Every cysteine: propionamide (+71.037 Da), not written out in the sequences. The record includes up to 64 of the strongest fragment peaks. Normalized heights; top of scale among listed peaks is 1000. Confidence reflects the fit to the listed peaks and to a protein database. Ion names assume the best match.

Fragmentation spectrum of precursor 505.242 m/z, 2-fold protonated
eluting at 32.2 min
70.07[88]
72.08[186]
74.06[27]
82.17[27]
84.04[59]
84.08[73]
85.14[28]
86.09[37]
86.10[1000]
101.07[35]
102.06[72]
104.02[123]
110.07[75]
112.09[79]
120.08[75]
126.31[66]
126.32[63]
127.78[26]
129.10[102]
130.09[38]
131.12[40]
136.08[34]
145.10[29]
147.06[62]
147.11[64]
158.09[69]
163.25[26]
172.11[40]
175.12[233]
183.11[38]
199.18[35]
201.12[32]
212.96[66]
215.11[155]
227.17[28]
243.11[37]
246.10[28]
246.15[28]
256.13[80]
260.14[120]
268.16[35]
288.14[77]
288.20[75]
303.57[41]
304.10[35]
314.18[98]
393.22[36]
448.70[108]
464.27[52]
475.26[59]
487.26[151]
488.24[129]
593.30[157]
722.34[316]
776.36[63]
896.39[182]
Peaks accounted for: 175.12 is y1; 246.15 is y2; 393.22 is y3; 464.27 is y4; 593.30 is y5; 722.34 is y6; 896.39 is y7; 448.70 is y7++; 288.14 is b2; 158.09 is y1-NH3; 260.14 is a2; 304.10 is int CE; 84.04 is imm(E-H2O); 86.10 is imm(L/I); 102.06 is imm(E); 112.09 is imm(R-NH3); 120.08 is imm(F)
Rank 1: ICEEAFAR
Confidence: very high, 99%
Mods: only the fixed ones
Calculated mass: 1008.4699 Da
Bond coverage: 7 of 7
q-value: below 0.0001
Observed mass: 1008.469 Da

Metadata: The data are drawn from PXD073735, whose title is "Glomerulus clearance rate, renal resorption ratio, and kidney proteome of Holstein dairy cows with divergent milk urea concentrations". Derived from Bos taurus. Conditions of this sample: strain: German Holstein; material: kidney cortex and medulla; medium: total mixed ration, 15% crude protein. The protease used was trypsin. MS instrument: Q Exactive HF.